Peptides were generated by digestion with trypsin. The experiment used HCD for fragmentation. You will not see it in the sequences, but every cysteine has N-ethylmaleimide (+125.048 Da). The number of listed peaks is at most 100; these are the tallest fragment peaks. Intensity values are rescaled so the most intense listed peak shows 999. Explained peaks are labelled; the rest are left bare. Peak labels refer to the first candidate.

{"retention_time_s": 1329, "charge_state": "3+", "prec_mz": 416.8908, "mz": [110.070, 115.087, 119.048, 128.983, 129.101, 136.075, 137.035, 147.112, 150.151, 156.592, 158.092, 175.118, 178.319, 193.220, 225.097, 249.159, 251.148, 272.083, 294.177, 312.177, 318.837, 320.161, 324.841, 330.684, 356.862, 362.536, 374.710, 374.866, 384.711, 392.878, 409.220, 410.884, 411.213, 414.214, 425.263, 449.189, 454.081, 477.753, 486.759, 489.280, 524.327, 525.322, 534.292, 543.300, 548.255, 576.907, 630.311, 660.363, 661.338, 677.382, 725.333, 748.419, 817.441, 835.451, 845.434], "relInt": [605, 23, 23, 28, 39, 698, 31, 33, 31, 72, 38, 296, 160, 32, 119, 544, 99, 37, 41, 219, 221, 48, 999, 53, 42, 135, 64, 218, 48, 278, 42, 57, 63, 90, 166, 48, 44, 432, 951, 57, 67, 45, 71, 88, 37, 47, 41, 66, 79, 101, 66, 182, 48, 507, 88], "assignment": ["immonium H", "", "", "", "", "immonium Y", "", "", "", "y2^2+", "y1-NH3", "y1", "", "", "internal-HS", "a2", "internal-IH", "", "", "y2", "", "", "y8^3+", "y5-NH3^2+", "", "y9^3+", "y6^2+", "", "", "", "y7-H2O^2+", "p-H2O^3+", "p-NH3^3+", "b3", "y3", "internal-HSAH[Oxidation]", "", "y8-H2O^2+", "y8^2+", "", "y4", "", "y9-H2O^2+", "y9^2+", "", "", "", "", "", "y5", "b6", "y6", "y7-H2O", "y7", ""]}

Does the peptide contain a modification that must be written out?
Yes. Modification(s): oxidation on H6.

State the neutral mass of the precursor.
It is 1247.651 Da, since (m/z − 1.00728) × 3 gives that value.

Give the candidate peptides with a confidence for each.
YIHSAH[Oxidation]VLHR [0.90]